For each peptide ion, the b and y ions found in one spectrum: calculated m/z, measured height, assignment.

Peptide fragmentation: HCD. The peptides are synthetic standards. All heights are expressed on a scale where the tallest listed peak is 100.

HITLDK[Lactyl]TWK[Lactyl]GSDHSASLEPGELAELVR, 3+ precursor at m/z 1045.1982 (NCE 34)
175.119 59 y1
251.150 72 b2
294.179 8 y5²⁺
352.198 7 b3
387.271 10 y3
580.309 10 b5
700.435 14 y6
780.425 7 b6
804.423 7 y15²⁺
875.923 21 b14²⁺
983.552 100 y9
1067.552 9 b8
1112.595 20 y10
1177.585 13 y21²⁺
1225.679 16 y11
1312.711 33 y12
1335.156 11 y23²⁺
1383.748 26 y13
1411.722 12 b11
1442.222 16 y25²⁺
1470.780 39 y14
1866.919 15 y18

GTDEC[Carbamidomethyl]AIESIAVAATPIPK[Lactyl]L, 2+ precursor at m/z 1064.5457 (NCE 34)
159.076 1 b2
274.103 1 b3
332.218 14 y2
403.146 1 b4
429.271 100 y3
542.355 2 y4
563.177 1 b5
639.408 6 y5
740.455 2 y6
747.298 1 b7
882.529 1 y8

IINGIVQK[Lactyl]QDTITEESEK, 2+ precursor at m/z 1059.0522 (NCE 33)
147.113 20 y1
227.175 37 b2
341.218 17 b3
363.187 34 y3
398.240 100 b4
492.230 29 y4
511.324 24 b5
621.273 20 y5
722.320 84 y6
835.404 21 y7
936.452 20 y8
1051.479 46 y9
1179.538 59 y10
1379.654 59 y11
1507.712 47 y12
1606.781 73 y13

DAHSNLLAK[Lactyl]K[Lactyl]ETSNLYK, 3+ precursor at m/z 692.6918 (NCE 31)
147.113 61 y1
187.071 5 b2
263.106 5 b5²⁺
269.155 3 y4²⁺
310.176 69 y2
324.130 28 b3
376.190 3 b7²⁺
411.162 12 b4
423.260 21 y3
427.716 2 y7²⁺
525.205 15 b5
527.774 17 y8²⁺
537.303 14 y4
624.335 36 y5
627.832 30 y9²⁺
638.289 95 b6
725.383 71 y6
751.373 41 b7
776.435 1 y12²⁺
822.410 67 b8
827.408 2 b14²⁺
854.425 100 y7
945.502 13 y15²⁺
965.481 12 b16²⁺
1022.527 21 b9
1054.542 70 y8
1254.658 11 y9
1325.695 3 y10
1351.685 2 b11

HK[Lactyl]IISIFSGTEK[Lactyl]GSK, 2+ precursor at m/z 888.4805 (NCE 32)
147.113 18 y1
291.166 10 y3
338.182 100 b2
451.266 28 b3
491.282 19 y4
506.751 1 y9²⁺
564.350 20 b4
651.382 7 b5
721.373 4 y6
743.401 1 b12²⁺
764.466 5 b6
778.394 12 y7
865.426 17 y8
911.535 4 b7
1012.495 15 y9
1055.588 2 b9
1125.579 4 y10
1212.611 29 y11
1285.679 2 b11
1325.695 24 y12
1438.779 19 y13
1485.795 2 b12
1542.816 2 b13
1638.895 7 y14

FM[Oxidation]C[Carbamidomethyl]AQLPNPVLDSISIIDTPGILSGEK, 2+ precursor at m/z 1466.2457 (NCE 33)
147.113 5 y1
276.155 1 y2
295.111 23 b2
333.177 9 y3
420.209 29 y4
533.293 30 y5
646.377 4 y6
703.398 7 y7
800.451 100 y8
901.499 52 y9
1016.526 30 y10
1083.089 1 y21²⁺
1129.610 29 y11
1242.694 8 y12
1329.726 25 y13
1442.810 4 y14
1529.842 9 y15
1644.869 7 y16
1757.953 5 y17
1954.074 5 y19

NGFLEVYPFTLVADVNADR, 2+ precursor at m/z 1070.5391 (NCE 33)
175.119 47 y1
290.146 5 y2
361.183 3 y3
475.226 6 y4
574.294 34 y5
689.321 6 y6
760.358 11 y7
859.427 12 y8
972.511 8 y9
1220.627 6 y11
1317.680 100 y12
1480.743 43 y13
1579.812 15 y14
1708.854 6 y15